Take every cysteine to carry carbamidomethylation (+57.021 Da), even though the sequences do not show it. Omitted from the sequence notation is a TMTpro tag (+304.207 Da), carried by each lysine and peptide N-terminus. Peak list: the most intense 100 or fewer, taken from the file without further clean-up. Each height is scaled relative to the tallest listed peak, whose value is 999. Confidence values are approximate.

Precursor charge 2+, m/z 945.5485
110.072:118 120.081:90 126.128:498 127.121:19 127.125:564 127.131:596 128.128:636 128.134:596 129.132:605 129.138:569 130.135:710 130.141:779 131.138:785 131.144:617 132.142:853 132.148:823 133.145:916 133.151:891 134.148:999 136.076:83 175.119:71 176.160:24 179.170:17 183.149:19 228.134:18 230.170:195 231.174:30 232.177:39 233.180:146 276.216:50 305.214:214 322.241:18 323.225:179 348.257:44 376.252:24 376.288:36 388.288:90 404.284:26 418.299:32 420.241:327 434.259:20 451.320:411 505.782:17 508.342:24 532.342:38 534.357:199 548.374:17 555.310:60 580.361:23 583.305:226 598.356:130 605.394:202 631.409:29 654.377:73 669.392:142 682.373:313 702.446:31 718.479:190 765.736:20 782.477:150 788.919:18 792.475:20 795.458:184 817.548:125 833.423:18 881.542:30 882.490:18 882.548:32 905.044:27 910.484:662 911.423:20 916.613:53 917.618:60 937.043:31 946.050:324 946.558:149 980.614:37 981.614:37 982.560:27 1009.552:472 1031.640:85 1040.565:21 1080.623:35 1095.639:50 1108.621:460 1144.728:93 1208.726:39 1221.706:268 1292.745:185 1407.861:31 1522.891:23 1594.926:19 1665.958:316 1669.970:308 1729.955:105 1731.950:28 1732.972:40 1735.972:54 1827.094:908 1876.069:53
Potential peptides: {"DYVLDVVLAM[+15.9949]K": 0.99}
Modifications: oxidation on M10; Molecular formula: C74[13C]14H146N14[15N]4O24S; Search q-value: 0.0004; Protein match: Uncharacterized protein LOC103049227 isoform X1 (LOC103049227, A0A9F2N721); Position in protein: 425-435; Species: Python bivittatus; Observed mass: 1889.082 Da; Stretches of unproven order: none
Matched peaks: 126.128: tag reporter; 127.121: tag reporter; 127.125: tag reporter; 127.131: tag reporter; 128.128: tag reporter; 128.134: tag reporter; 129.132: tag reporter; 129.138: tag reporter; 130.135: tag reporter; 130.141: tag reporter; 131.138: tag reporter; 131.144: tag reporter; 132.142: tag reporter; 132.148: tag reporter; 133.145: tag reporter; 133.151: tag reporter; 134.148: tag reporter; 136.076: immonium Y; 305.214: whole tag; 420.241: b1; 451.320: y1; 534.357: y2-CH4SO; 555.310: a2; 583.305: b2; 598.356: y2; 605.394: y3-CH4SO; 654.377: a3; 669.392: y3; 682.373: b3; 718.479: y4-CH4SO; 782.477: y4; 795.458: b4; 817.548: y5-CH4SO; 881.542: y5; 882.490: a5; 882.548: y5 isotope; 910.484: b5; 916.613: y6-CH4SO; 917.618: y6-CH4SO isotope; 937.043: precursor-NH3(2+); 980.614: y6; 981.614: y6 isotope; 1009.552: b6; 1031.640: y7-CH4SO; 1080.623: a7; 1095.639: y7; 1108.621: b7; 1144.728: y8-CH4SO; 1208.726: y8; 1221.706: b8; 1292.745: b9

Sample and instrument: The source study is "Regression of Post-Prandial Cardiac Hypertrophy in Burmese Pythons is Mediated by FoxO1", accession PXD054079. Sample: Python bivittatus. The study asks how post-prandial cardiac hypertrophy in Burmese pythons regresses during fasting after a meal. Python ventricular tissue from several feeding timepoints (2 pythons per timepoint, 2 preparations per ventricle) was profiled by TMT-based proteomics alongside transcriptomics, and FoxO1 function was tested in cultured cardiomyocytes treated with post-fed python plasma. The sample: material: heart ventricle tissue; mixed: pooled feeding timepoints (TMT multiplex). Proteins were subjected to digestion with trypsin. MS used: Q Exactive HF-X. Processing: isotope clusters collapsed and converted to charge 1; other peaks left as measured.